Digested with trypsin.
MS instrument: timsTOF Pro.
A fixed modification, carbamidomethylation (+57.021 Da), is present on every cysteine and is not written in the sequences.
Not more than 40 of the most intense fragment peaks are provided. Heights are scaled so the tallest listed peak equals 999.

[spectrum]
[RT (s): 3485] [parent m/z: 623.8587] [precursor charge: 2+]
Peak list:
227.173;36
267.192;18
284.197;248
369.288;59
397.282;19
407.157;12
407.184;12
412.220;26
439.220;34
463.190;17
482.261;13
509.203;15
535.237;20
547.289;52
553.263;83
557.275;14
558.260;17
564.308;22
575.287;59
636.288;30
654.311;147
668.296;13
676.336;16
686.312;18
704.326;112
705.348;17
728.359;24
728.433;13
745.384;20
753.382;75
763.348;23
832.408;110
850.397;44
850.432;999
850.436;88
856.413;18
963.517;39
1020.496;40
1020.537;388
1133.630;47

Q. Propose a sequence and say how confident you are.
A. LLGLPVTNYEK (prob. 0.99)

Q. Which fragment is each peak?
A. 227.173: b2; 284.197: b3; 369.288: a4; 397.282: b4; 407.157: int(NYE); 412.220: int(PVTN); 439.220: y3; 482.261: y8++; 553.263: y4; 575.287: int(PVTNY); 654.311: y5; 704.326: int(PVTNYE); 753.382: y6; 850.432: y7; 963.517: y8; 1020.537: y9; 1133.630: y10

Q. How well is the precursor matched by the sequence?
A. We calculate m/z 623.8557, so the error is +4.8 ppm.